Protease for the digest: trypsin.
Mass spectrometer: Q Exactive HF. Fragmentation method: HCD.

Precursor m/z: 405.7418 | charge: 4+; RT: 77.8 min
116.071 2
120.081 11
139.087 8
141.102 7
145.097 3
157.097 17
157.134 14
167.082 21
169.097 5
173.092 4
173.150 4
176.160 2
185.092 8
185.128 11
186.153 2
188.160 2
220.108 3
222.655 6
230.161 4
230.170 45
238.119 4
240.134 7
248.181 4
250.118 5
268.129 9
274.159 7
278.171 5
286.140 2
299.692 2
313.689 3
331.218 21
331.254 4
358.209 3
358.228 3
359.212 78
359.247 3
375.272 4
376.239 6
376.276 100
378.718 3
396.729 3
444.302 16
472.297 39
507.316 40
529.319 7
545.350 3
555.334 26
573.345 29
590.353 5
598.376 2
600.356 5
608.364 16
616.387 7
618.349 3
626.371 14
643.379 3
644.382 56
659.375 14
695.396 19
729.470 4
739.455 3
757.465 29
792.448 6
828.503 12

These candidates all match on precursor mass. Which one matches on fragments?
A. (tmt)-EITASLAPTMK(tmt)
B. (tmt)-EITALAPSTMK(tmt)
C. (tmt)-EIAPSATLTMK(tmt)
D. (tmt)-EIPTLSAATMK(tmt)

B
Series b and y, matched ions: 7 for A, 12 for B, 5 for C and 5 for D.

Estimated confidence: confident, 99%
What each peak is: 141.10 is int(AP-CO), 145.10 is int(TA-CO), 157.10 is int(PS-CO), 157.13 is int(AL-CO), 167.08 is int(PS-H2O), 169.10 is int(AP), 173.09 is int(TA), 185.09 is int(PS), 185.13 is int(AL), 230.17 is cleaved tag, 268.13 is int(PST-H2O), 286.14 is int(PST), 331.22 is a1, 359.21 is b1, 359.25 is y1-NH3, 376.28 is y1, 396.73 is y5^2+, 444.30 is a2, 472.30 is b2, 507.32 is y2, 545.35 is a3, 555.33 is b3-H2O, 573.35 is b3, 590.35 is y3-H2O, 608.36 is y3, 616.39 is a4, 626.37 is b4-H2O, 644.38 is b4, 695.40 is y4, 729.47 is a5, 739.46 is b5-H2O, 757.47 is b5, 792.45 is y5, 828.50 is b6